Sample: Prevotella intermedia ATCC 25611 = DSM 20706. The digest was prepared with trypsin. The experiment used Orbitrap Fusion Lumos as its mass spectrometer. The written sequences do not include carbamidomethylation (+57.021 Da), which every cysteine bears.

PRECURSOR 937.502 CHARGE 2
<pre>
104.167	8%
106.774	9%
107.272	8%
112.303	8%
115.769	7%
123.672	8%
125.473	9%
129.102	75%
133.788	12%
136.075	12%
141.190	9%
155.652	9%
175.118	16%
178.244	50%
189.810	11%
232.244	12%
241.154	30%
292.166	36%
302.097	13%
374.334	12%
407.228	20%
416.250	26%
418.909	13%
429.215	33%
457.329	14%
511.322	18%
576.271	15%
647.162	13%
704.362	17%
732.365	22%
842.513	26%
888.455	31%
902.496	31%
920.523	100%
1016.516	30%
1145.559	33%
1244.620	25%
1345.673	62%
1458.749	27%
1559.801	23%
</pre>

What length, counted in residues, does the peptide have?
18 residues long.

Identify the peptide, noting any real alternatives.
SVKTITVEQGVGVGETNR
Reliability: 99%

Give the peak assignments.
  175.118 y1
  576.271 y5
  732.365 y7
  888.455 y9
  1016.516 y10
  1145.559 y11
  1244.620 y12
  1345.673 y13
  1458.749 y14
  1559.801 y15
  416.250 b4
  511.322 b5-18

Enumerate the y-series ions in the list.
y1, y5, y7, y9, y10, y11, y12, y13, y14 and y15.